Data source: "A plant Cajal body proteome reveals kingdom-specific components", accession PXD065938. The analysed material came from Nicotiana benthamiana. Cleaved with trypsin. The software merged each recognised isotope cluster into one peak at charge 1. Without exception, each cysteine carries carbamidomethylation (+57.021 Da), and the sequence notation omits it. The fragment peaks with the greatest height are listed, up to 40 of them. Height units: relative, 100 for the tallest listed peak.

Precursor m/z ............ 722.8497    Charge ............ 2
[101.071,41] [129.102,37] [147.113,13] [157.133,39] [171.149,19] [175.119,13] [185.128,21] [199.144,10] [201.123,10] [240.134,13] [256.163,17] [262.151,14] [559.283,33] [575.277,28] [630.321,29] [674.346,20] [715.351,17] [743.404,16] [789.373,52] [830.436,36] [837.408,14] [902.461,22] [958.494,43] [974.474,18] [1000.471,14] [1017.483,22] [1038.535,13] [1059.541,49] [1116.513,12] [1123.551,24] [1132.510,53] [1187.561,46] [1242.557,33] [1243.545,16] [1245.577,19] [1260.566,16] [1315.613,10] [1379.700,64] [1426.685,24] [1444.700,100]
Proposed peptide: ALQDDIDVNGDAAK - firm, 99%
Calculated monoisotopic mass: 1443.6842 Da; Precursor mass error: +0.5 ppm; Explained intensity: 39%; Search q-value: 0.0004
Peak identities:
[101.071,41](imm(Q)) [129.102,37](y1-18) [147.113,13](y1) [157.133,39](a2) [171.149,19](unknown) [175.119,13](unknown) [185.128,21](b2) [199.144,10](unknown) [201.123,10](y2-17) [240.134,13](unknown) [256.163,17](unknown) [262.151,14](unknown) [559.283,33](unknown) [575.277,28](y6) [630.321,29](unknown) [674.346,20](y7) [715.351,17](unknown) [743.404,16](unknown) [789.373,52](y8) [830.436,36](unknown) [837.408,14](unknown) [902.461,22](y9) [958.494,43](unknown) [974.474,18](unknown) [1000.471,14](unknown) [1017.483,22](y10) [1038.535,13](unknown) [1059.541,49](unknown) [1116.513,12](unknown) [1123.551,24](unknown) [1132.510,53](y11) [1187.561,46](unknown) [1242.557,33](y12-18) [1243.545,16](y12-17) [1245.577,19](unknown) [1260.566,16](y12) [1315.613,10](unknown) [1379.700,64](unknown) [1426.685,24](unknown) [1444.700,100](unknown)